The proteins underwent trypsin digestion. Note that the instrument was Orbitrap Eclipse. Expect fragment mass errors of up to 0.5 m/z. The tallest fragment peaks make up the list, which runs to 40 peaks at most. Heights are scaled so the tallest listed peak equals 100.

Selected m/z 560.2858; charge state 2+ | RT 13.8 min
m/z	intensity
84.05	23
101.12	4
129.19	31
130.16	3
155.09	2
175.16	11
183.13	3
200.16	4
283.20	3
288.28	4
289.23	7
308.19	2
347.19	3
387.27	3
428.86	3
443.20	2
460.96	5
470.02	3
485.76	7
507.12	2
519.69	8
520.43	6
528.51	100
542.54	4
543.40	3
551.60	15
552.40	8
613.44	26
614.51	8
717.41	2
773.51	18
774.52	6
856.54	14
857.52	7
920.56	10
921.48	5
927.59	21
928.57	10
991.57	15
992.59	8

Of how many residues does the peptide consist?
Its length is 9 residues.

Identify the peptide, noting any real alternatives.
{"KAM(ox)C(cam)PIVER": 0.99}

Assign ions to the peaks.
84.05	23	?
101.12	4	a1
129.19	31	?
130.16	3	?
155.09	2	?
175.16	11	y1
183.13	3	b2-NH3
200.16	4	b2
283.20	3	?
288.28	4	?
289.23	7	?
308.19	2	?
347.19	3	b3
387.27	3	y6 2+
428.86	3	?
443.20	2	?
460.96	5	y7 2+
470.02	3	?
485.76	7	?
507.12	2	?
519.69	8	?
520.43	6	?
528.51	100	?
542.54	4	?
543.40	3	?
551.60	15	precursor-H2O 2+
552.40	8	?
613.44	26	y5
614.51	8	y5 iso1
717.41	2	b6
773.51	18	y6
774.52	6	y6 iso1
856.54	14	?
857.52	7	?
920.56	10	y7
921.48	5	y7 iso1
927.59	21	b8-H2O
928.57	10	b8-H2O iso1
991.57	15	y8
992.59	8	y8 iso1

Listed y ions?
y1, y5, y6, y7 and y8.